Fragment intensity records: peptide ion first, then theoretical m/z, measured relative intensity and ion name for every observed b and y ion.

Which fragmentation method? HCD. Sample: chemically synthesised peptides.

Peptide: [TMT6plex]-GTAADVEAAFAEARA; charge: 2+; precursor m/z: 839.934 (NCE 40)
246.156: 270 [y2]
287.192: 220 [b1]
317.193: 560 [y3]
388.239: 250 [b2]
446.236: 50 [y4]
459.276: 230 [b3]
517.273: 50 [y5]
530.314: 160 [b4]
645.341: 1000 [b5]
664.341: 80 [y6]
735.378: 130 [y7]
744.409: 270 [b6]
795.410: 40 [b14 2+]
806.416: 250 [y8]
873.452: 320 [b7]
935.458: 100 [y9]
944.489: 250 [b8]
1015.526: 250 [b9]
1034.526: 350 [y10]
1149.553: 110 [y11]
1162.594: 50 [b10]
1220.591: 80 [y12]
1233.631: 40 [b11]
1291.628: 80 [y13]
1362.674: 20 [b12]
1392.675: 20 [y14]
1433.711: 20 [b13]

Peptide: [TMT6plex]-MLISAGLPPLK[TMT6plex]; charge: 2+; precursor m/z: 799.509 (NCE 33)
361.211: 240 [b1]
376.276: 310 [y1]
474.295: 290 [b2]
489.360: 30 [y2]
586.413: 120 [y3]
587.379: 210 [b3]
674.411: 80 [b4]
683.465: 1000 [y4]
745.448: 70 [b5]
796.549: 40 [y5]
802.469: 160 [b6]
853.571: 80 [y6]
915.553: 160 [b7]
924.608: 30 [y7]
1011.640: 70 [y8]
1124.724: 20 [y9]
1237.808: 10 [y10]

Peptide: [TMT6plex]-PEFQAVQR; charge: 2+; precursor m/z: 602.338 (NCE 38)
175.119: 1000 [y1]
303.178: 110 [y2]
327.223: 20 [b1]
402.246: 60 [y3]
456.266: 470 [b2]
473.283: 100 [y4]
601.342: 100 [y5]
603.334: 300 [b3]
731.393: 400 [b4]
748.410: 300 [y6]
802.430: 620 [b5]
877.453: 80 [y7]
901.498: 270 [b6]

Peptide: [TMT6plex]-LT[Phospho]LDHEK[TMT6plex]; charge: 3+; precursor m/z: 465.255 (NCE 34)
321.692: 630 [y3 2+]
343.254: 70 [b1]
376.276: 810 [y1]
379.206: 110 [y4 2+]
435.748: 40 [y5 2+]
445.223: 40 [b5 2+]
505.318: 1000 [y2]
642.377: 120 [y3]
752.379: 40 [b4]
757.404: 50 [y4]

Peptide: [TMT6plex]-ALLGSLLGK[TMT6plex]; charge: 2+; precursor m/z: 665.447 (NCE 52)
301.207: 1000 [b1]
376.276: 80 [y1]
414.291: 410 [b2]
433.297: 150 [y2]
527.375: 100 [b3]
546.381: 60 [y3]
584.397: 120 [b4]
659.465: 10 [y4]
671.429: 100 [b5]
784.513: 10 [b6]
803.519: 20 [y6]

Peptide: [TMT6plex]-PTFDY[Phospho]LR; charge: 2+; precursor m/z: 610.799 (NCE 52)
175.119: 1000 [y1]
288.203: 130 [y2]
327.223: 20 [b1]
428.271: 240 [b2]
531.233: 220 [y3]
575.339: 70 [b3]
690.366: 370 [b4]
793.328: 30 [y5]
894.376: 10 [y6]

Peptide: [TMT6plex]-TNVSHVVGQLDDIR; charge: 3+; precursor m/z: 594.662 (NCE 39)
175.119: 230 [y1]
288.203: 880 [y2]
331.218: 30 [b1]
384.714: 610 [b5 2+]
403.230: 110 [y3]
434.248: 170 [b6 2+]
445.261: 150 [b2]
483.782: 40 [b7 2+]
512.293: 40 [b8 2+]
518.257: 40 [y4]
544.329: 290 [b3]
576.322: 30 [b9 2+]
631.361: 1000 [b4]
759.400: 40 [y6]
768.420: 160 [b5]
816.421: 390 [y7]
867.489: 30 [b6]
915.489: 440 [y8]
1014.558: 120 [y9]

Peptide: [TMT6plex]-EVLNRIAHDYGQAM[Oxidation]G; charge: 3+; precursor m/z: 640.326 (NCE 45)
223.075: 200 [y2]
294.112: 40 [y3]
359.213: 270 [b1]
421.258: 270 [b5 2+]
458.281: 250 [b2]
477.800: 90 [b6 2+]
513.319: 590 [b7 2+]
571.365: 150 [b3]
581.848: 250 [b8 2+]
639.362: 1000 [b9 2+]
685.408: 60 [b4]
720.893: 100 [b10 2+]
749.404: 220 [b11 2+]
813.433: 50 [b12 2+]
841.509: 40 [b5]
1025.630: 40 [b7]

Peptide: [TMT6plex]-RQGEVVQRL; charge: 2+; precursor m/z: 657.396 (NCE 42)
132.102: 88 [y1]
288.203: 250 [y2]
350.701: 763 [b4 2+]
400.235: 513 [b5 2+]
400.735: 275 [y7 2+]
416.262: 150 [y3]
449.769: 400 [b6 2+]
513.798: 775 [b7 2+]
515.330: 175 [y4]
591.849: 438 [b8 2+]
614.398: 363 [y5]
700.394: 1000 [b4]
799.462: 575 [b5]
800.462: 538 [y7]
898.531: 375 [b6]
928.521: 462 [y8]
1026.589: 737 [b7]

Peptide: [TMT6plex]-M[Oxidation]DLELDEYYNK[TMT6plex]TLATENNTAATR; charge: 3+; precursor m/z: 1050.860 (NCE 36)
175.119: 375 [y1]
276.167: 83 [y2]
347.204: 83 [y3]
377.206: 83 [b1]
418.241: 125 [y4]
492.233: 167 [b2]
519.289: 83 [y5]
605.317: 42 [b3]
633.331: 83 [y6]
734.359: 125 [b4]
747.374: 333 [y7]
810.449: 208 [y13 2+]
847.443: 42 [b5]
867.471: 250 [y14 2+]
876.417: 167 [y8]
944.974: 42 [b11 2+]
949.003: 208 [y15 2+]
962.470: 167 [b6]
977.465: 375 [y9]
995.498: 83 [b12 2+]
1030.534: 1000 [y16 2+]
1048.502: 500 [y10]
1052.040: 42 [b13 2+]
1087.558: 83 [b14 2+]
1091.513: 83 [b7]
1095.055: 583 [y17 2+]
1152.569: 125 [y18 2+]
1161.586: 417 [y11]
1209.111: 208 [y19 2+]
1254.576: 42 [b8]
1262.634: 458 [y12]
1273.632: 83 [y20 2+]
1330.174: 250 [y21 2+]
1387.688: 125 [y22 2+]
1488.731: 42 [b22 2+]
1619.891: 42 [y13]
1733.934: 42 [y14]

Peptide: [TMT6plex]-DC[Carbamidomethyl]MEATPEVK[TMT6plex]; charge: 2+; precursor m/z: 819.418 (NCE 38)
345.197: 440 [b1]
376.276: 620 [y1]
475.344: 420 [y2]
505.228: 340 [b2]
636.268: 260 [b3]
701.440: 1000 [y4]
765.311: 700 [b4]
802.487: 210 [y5]
836.348: 620 [b5]
873.524: 130 [y6]
937.396: 530 [b6]
1002.567: 70 [y7]
1133.607: 40 [y8]
1163.491: 130 [b8]